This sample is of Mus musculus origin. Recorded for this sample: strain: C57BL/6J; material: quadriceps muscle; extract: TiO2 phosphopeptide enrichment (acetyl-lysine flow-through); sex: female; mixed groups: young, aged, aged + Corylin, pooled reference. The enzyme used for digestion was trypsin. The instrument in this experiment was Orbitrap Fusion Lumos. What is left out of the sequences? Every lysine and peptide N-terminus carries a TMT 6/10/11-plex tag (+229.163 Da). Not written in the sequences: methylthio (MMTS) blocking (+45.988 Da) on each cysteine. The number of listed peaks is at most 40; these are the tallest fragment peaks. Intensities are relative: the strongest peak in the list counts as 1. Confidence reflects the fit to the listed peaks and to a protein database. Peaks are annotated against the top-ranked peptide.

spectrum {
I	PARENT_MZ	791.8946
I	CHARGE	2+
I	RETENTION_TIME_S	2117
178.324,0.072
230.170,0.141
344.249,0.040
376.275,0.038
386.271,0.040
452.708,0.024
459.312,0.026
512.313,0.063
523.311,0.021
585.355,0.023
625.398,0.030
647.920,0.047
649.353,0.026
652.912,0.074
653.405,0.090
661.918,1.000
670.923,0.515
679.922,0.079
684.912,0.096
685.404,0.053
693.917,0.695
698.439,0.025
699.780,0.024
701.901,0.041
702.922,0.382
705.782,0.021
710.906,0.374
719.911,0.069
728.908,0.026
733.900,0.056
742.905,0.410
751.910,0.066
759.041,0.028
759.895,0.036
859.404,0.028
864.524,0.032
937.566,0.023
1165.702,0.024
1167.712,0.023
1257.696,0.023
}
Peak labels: y1 +K = 376.275, y2 +M[+15.9949] = 523.311, b1 +R = 386.271, y2-64 = 459.312, y4-98 = 649.353, b3-98 = 512.313, b4-98 = 625.398, precursor-98(2+) = 742.905, precursor-64(2+) = 759.895, intact tag = 230.170
Peptide: RGS[+79.9663]LLGS[+79.9663]M[+15.9949]K (confidence 90%)
PTMs: phosphorylation on S3, phosphorylation on S7 and oxidation on M8
Chemical formula: C55[13C]8H115N15[15N]2O23P2S
Monoisotopic mass: 1581.7757 Da
Bond coverage: 3 of 8
From protein: Junctophilin-1 (Jph1, Q9ET80)
Order taken from the database: G2-S7